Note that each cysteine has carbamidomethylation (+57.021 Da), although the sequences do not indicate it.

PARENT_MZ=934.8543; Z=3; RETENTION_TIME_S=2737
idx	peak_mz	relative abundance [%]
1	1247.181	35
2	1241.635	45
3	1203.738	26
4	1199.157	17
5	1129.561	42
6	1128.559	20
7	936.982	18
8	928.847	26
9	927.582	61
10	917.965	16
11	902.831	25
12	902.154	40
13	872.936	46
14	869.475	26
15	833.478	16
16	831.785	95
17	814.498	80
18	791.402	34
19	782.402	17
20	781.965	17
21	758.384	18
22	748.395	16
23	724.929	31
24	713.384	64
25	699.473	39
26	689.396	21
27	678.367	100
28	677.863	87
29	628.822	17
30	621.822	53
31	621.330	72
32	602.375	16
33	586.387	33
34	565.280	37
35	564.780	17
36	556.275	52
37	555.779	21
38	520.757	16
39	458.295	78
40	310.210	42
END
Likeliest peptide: VPIPFGSEETALIASSYILDLKPTIK (prob. 0.90)
Precursor error: -2.0 ppm; Measured neutral mass: 2801.541 Da; Stretches of unproven order: V1-P2, P4-A11, Y17-I18, P23-K26
Identified fragments: 458.295 y4; 586.387 y5; 699.473 y6; 814.498 y7; 927.582 y8; 1203.738 y10; 602.375 y10^2; 689.396 y12^2; 724.929 y13^2; 1247.181 y23^2; 831.785 y23^3; 869.475 y24^3; 310.210 b3; 1128.559 b11; 1241.635 b12; 928.847 p-18^3

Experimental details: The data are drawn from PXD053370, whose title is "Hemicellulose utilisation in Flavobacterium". The biological source of the sample is Flavobacterium sp. F52. Sample details: strain: DSM2064 (UW101); material: whole cells; medium: minimal A medium with glucose. The proteins were cleaved with trypsin. Spectra were acquired on Orbitrap Fusion.